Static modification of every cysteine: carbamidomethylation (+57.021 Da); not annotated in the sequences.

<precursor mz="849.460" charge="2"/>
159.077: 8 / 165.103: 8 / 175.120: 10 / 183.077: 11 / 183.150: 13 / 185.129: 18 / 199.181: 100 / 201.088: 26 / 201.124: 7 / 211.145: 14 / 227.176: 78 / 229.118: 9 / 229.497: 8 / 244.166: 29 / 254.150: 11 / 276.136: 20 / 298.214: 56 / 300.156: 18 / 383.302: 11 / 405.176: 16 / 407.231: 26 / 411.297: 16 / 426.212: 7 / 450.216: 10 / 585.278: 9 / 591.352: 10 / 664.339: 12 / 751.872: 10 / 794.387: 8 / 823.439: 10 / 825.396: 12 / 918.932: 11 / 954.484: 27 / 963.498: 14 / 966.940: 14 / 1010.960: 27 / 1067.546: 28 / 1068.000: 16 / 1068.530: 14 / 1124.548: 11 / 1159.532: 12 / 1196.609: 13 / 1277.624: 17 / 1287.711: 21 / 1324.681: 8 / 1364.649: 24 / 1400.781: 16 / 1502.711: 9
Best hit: LLFQELMTMAIYPK [99%]
Elemental formula: C80H128N16O20S2
Explained intensity: 36%
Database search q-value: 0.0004
Residues the ladder does not order: E5-L6, T8-M9, A10-I11, P13-K14
Assigned peaks: {"199.18": "a2", "227.18": "b2", "244.17": "y2", "954.48": "y8", "407.23": "y3", "405.18": "internal-FQE", "1196.61": "y10", "591.35": "y5", "823.44": "y7", "1324.68": "y11"}

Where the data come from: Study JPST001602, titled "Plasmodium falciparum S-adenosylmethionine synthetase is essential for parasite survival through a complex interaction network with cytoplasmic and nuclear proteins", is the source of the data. Sample details: organism: Plasmodium falciparum; strain: NF54; extract: streptavidin pull-down of biotinylated proteins; method: nanoLC-MS/MS Orbitrap Exploris 480 DDA positive mode. For digestion, trypsin was used. How were the ions fragmented? By HCD.